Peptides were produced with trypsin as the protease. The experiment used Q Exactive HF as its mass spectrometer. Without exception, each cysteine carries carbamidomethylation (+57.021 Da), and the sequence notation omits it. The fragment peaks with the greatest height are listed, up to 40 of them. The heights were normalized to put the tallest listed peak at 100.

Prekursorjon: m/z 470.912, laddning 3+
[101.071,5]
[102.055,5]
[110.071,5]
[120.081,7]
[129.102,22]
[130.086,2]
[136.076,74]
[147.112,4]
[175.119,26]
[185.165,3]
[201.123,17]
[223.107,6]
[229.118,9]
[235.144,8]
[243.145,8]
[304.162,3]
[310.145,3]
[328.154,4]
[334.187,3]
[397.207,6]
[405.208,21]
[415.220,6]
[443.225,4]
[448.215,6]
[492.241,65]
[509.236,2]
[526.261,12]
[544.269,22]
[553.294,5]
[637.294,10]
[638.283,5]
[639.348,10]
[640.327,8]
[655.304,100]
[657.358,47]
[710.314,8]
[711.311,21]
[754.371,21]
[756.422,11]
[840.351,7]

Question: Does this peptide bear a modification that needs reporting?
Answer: No, none to report.

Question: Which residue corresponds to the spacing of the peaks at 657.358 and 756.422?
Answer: The two peaks differ by 99.064; this matches valine (V), residue mass 99.068.

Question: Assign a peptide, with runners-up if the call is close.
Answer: NKAETLVYSTER (confidence 0.99)

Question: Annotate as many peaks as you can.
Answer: [(102.055, "imm. E"), (136.076, "imm. Y"), (175.119, "y(1)"), (243.145, "b(2)"), (304.162, "y(2)"), (328.154, "y(5)^2"), (405.208, "y(3)"), (415.220, "AETL internal"), (443.225, "b(4)"), (492.241, "y(4)"), (526.261, "b(5)-H2O"), (544.269, "b(5)"), (637.294, "y(5)-H2O"), (638.283, "y(5)-NH3"), (639.348, "b(6)-H2O"), (640.327, "b(6)-NH3"), (655.304, "y(5)"), (657.358, "b(6)"), (754.371, "y(6)"), (756.422, "b(7)")]

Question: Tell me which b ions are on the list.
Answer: b2, b4, b5, b6 and b7.

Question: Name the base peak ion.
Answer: What appears at m/z 655.304 is y(5), namely the last 5 residues (YSTER), charge 1+.

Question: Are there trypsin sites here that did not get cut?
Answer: 1 (after K2).

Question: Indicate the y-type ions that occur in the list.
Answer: y1, y2, y3, y4, y5 and y6.